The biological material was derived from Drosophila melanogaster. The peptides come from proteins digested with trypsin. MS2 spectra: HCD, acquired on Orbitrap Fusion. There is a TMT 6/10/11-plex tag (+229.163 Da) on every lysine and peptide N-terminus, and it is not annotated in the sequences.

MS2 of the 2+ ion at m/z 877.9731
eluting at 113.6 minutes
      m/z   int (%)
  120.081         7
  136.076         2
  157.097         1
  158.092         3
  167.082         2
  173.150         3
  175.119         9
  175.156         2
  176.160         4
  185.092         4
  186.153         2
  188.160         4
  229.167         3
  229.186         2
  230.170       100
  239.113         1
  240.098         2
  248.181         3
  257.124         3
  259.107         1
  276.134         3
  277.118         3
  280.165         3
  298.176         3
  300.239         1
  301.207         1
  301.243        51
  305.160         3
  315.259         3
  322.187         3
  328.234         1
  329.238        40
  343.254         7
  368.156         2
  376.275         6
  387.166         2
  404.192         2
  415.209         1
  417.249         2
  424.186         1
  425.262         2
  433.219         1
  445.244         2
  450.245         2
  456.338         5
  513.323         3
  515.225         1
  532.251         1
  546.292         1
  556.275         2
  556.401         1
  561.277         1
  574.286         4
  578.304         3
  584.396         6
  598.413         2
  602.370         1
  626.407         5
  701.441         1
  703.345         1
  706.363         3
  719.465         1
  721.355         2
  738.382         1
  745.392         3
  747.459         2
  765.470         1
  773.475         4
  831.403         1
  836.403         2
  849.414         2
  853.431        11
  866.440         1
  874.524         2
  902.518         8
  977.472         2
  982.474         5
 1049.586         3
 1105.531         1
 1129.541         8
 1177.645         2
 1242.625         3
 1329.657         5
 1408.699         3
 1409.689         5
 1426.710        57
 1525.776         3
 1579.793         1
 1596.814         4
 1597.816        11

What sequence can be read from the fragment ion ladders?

Precursor record: m/z 877.9731 | charge 2+ | neutral mass 1753.932 Da.

Stepping through the y ions from the C-terminus, beginning from water plus a proton (19.018):
y1 175.119: +156.101 = R
y2 322.187: +147.068 = F
y3 450.245: +128.058 = Q
y4 578.304: +128.059 = Q
y5 706.363: +128.059 = Q
y6 853.431: +147.068 = F
y7 982.474: +129.043 = E
y8 1129.541: +147.067 = F
y9 1242.625: +113.084 = L/I
y10 1329.657: +87.032 = S
y11 1426.710: +97.053 = P
Step from the final y ion to the whole peptide (MH+): 328.23 = V with the terminal +229.16

Start at 1.007 (a proton) and follow the b series from the N-terminus:
b1 329.238: +328.231 = V with the terminal +229.16
b3 513.323: +184.085 = possibly P + S
b4 626.407: +113.084 = L/I
b5 773.475: +147.068 = F
b6 902.518: +129.043 = E
b7 1049.586: +147.068 = F
b8 1177.645: +128.059 = Q

Answer: the peptide is VPSLFEFQQQFR, with calculated mass 1753.935 Da. Note that the steps do not separate L from I.

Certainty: 0.99
Interpreted peaks:
175.119: y1+
322.187: y2+
450.245: y3+
578.304: y4+
706.363: y5+
853.431: y6+
982.474: y7+
1129.541: y8+
1242.625: y9+
1329.657: y10+
1426.710: y11+
329.238: b1+
513.323: b3+
626.407: b4+
773.475: b5+
902.518: b6+
1049.586: b7+
1177.645: b8+
158.092: y1-NH3+
305.160: y2-NH3+
433.219: y3-NH3+
561.277: y4-NH3+
836.403: y6-NH3+
1408.699: y11-H2O+
1409.689: y11-NH3+
301.243: a1+
598.413: a4+
874.524: a6+
157.097: int(PS-CO)
167.082: int(PS-H2O)
185.092: int(PS)
257.124: int(QQ)
259.107: int(FE-H2O)
276.134: int(FQ)
277.118: int(FE)
280.165: int(PSL-H2O)
298.176: int(PSL)
404.192: int(FQQ)
424.186: int(FEF)
445.244: int(PSLF)
532.251: int(FQQQ)
574.286: int(PSLFE)
721.355: int(PSLFEF)
120.081: immonium F
230.170: whole tag